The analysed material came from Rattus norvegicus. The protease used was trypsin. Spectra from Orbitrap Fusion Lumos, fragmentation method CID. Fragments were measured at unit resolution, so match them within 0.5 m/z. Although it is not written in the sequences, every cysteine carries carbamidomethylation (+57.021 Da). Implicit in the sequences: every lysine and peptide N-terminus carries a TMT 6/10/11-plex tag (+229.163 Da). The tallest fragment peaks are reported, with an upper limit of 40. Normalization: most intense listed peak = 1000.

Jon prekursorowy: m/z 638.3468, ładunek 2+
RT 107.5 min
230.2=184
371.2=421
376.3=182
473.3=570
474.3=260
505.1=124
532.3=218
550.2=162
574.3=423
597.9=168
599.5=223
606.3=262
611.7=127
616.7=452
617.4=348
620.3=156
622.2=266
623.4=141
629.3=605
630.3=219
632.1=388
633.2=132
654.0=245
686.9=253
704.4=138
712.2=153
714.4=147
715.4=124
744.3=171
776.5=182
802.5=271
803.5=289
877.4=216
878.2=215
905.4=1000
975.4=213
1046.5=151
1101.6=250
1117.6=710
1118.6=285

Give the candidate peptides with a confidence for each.
ASGSPFEPVR
Confidence: near certain

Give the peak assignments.
371.2 y3 | 532.3 b4 | 744.3 y6 | 776.5 b6 | 877.4 a7 | 905.4 b7 | 975.4 y9 | 1101.6 b9

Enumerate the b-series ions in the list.
b4, b6, b7 and b9.

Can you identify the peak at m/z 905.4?
That's b7 at m/z 905.4, in other words the first 7 residues (ASGSPFE), charge 1+.

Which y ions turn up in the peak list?
y3, y6 and y9.

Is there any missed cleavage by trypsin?
None present.